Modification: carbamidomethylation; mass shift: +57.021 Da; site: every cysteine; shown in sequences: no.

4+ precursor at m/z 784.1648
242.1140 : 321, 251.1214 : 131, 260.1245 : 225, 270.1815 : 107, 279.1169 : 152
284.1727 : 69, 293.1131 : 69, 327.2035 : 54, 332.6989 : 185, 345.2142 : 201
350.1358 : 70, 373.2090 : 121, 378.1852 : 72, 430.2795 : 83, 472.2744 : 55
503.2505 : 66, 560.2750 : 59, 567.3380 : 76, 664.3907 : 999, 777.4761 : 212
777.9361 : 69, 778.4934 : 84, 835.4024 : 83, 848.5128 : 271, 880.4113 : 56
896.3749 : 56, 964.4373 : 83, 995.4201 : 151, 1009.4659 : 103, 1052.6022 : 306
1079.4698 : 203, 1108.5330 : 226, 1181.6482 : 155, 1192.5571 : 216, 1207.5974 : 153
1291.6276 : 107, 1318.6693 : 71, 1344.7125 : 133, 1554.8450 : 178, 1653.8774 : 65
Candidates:
  TTGIVLDS(fo)GDGVTHVVPIYEGFALPHAIAR (25%)
  TTGIVLDSGDGVT(fo)HVVPIYEGFALPHAIAR (10%)
  other (65%)
These differ only in where the modification sits.
Peak annotations (best match): b3-18 = 242.1140; b3 = 260.1245; GIV internal = 270.1815; y5^2+ = 284.1727; YE internal = 293.1131; y6^2+ = 332.6989; a4 = 345.2142; YEG internal = 350.1358; b4 = 373.2090; y4 = 430.2795; b5 = 472.2744; PIYE internal = 503.2505; PIYEG internal = 560.2750; y5 = 567.3380; y6 = 664.3907; y7 = 777.4761; y8 = 848.5128; y10 = 1052.6022; y11 = 1181.6482; y12 = 1344.7125; y14 = 1554.8450

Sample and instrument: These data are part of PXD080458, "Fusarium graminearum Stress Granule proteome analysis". The biological material was derived from Fusarium graminearum. Sample details: extract: stress granule-enriched fraction. Peptides were generated by digestion with trypsin. Spectra were acquired on Q Exactive.